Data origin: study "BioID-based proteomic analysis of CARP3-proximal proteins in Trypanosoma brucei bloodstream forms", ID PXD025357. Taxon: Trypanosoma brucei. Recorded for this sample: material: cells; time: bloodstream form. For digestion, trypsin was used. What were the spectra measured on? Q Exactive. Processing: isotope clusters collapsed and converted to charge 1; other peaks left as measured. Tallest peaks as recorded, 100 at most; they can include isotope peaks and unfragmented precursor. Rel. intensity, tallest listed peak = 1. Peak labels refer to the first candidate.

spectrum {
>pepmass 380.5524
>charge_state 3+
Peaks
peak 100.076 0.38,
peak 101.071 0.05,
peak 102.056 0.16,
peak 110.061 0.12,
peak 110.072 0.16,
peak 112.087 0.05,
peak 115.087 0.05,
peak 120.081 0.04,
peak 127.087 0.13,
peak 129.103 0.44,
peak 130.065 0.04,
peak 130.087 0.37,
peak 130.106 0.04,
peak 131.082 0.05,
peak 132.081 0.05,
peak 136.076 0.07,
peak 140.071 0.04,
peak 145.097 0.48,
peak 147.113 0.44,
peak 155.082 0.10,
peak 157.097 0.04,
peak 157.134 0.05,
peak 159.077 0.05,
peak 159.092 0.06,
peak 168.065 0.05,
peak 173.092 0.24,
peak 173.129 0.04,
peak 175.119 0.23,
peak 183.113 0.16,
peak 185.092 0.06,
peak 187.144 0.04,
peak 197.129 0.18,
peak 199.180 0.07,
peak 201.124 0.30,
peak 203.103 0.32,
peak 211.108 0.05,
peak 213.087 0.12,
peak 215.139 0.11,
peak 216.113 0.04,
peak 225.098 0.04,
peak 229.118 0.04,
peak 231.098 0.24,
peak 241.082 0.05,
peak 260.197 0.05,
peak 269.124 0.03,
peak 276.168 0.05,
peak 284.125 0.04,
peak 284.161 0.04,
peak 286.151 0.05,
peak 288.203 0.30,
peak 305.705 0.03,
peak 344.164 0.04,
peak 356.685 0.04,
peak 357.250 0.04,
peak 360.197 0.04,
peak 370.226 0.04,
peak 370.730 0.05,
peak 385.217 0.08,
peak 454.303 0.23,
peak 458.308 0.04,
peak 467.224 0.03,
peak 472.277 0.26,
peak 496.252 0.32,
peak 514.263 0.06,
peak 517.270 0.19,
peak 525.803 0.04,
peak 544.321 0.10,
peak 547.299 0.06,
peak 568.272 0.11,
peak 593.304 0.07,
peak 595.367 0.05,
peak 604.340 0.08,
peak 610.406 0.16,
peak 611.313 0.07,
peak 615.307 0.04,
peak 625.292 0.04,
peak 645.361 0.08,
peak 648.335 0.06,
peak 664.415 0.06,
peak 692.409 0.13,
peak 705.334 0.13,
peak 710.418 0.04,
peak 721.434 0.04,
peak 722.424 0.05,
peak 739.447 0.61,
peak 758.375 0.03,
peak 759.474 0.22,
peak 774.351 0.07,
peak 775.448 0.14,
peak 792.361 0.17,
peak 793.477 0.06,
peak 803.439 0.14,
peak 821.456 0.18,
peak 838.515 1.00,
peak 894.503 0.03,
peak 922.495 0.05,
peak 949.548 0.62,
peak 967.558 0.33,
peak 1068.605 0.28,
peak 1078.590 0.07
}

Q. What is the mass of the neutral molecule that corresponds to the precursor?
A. It comes to 1138.635 Da, via (m/z − 1.00728) × 3.

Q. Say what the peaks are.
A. y(1) +K = 147.113 | y(2) +L = 260.197 | y(3) +P = 357.250 | y(4) +P = 454.303 | y(5) +R = 610.406 | y(5)²⁺ = 305.705 | y(6) +E = 739.447 | y(6)²⁺ = 370.226 | y(7) +V = 838.515 | y(8) +E = 967.558 | y(9) +T = 1068.605 | b(2) +AT = 173.092 | y(1)-H2O = 129.103 | y(1)-NH3 = 130.087 | y(6)-H2O = 721.434 | y(6)-NH3 = 722.424 | y(8)-H2O = 949.548 | y(9)-H2O²⁺ = 525.803 | b(2)-H2O = 155.082 | b(3)-H2O = 284.125 | a(2) = 145.097 | VER internal = 385.217 | EVER internal = 514.263 | immonium E = 102.056 | immonium R-NH3 = 112.087 | y(1)-H2O+i = 130.106

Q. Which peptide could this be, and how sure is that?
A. ATEVERPPLK
Probability correct: 99%

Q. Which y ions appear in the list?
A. y1, y2, y3, y4, y5, y6, y7, y8 and y9.

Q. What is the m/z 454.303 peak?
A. That peak, m/z 454.303, is y(4): the last 4 residues (PPLK), charge 1+.

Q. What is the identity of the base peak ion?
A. The peak at m/z 838.515 comes from y(7), that is, the last 7 residues (VERPPLK), charge 1+.

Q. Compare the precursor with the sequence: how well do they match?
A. Error in ppm: +0.7 (calculated m/z 380.5522).